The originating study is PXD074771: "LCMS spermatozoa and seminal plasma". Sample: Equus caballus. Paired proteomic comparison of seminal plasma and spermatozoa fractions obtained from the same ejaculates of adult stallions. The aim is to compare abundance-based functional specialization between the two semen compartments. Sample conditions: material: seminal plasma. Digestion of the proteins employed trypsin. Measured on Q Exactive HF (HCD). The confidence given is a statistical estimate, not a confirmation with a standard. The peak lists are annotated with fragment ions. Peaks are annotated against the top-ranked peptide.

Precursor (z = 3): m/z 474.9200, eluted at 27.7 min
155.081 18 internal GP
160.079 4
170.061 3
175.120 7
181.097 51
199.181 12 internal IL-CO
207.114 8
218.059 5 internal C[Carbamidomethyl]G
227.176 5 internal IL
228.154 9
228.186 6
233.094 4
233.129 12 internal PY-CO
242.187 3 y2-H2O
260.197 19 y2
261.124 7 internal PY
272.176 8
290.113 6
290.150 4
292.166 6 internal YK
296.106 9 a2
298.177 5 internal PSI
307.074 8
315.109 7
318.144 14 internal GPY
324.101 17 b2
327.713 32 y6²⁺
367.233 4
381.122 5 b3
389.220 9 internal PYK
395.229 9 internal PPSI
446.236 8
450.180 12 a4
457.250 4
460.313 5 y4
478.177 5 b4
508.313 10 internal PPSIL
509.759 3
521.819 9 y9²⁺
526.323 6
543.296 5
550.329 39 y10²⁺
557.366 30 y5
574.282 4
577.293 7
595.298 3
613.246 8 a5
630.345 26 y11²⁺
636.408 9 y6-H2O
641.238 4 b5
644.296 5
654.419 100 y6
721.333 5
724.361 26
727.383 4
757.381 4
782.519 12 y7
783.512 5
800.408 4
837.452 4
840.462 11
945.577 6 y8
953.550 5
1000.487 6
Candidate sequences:
#1 YC[Carbamidomethyl]GPYKPPSILK (prob. 99%)
Modifications: carbamidomethylation on C2
Calculated monoisotopic mass: 1421.7377 Da
Matched intensity: 65%
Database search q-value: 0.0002
Source protein: N(4)-(Beta-N-acetylglucosaminyl)-L-asparaginase (AGA, A0A5F5PLI4)
Protein's organism: Equus caballus